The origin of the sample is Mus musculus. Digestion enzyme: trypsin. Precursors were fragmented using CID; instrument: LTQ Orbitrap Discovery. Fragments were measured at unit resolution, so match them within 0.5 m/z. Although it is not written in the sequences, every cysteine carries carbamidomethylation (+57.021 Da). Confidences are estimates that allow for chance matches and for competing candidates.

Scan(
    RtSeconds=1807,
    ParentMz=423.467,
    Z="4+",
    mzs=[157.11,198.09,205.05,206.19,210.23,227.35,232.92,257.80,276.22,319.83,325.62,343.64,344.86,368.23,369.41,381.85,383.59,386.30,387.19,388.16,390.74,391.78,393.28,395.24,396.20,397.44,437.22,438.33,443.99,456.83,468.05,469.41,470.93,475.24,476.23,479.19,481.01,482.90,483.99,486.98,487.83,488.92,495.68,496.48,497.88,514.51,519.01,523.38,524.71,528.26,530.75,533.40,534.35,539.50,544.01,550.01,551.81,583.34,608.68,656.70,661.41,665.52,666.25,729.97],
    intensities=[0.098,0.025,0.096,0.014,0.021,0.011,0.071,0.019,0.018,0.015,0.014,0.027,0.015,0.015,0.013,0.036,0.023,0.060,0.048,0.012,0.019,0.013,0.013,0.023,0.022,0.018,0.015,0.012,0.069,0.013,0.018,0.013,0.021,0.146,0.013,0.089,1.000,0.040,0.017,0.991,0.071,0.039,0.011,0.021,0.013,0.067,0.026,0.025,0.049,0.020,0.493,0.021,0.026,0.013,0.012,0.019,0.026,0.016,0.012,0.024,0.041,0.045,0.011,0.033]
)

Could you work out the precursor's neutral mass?
By the relation M = (m/z − 1.00728) × 4, M is 1689.839 Da.

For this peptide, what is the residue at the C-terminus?
Residue: arginine (R).

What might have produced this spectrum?
TMENLKQGQFTHTR
Posterior probability: 0.99

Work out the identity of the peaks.
- y4, 514.51
- y5, 661.41
- y9(2+), 551.81
- y11(2+), 665.52
- y12(2+), 729.97
- y12(3+), 486.98
- y13(3+), 530.75
- y1-H2O, 157.11
- a2, 205.05
- y8-H2O(2+) or y8-NH3(2+), 479.19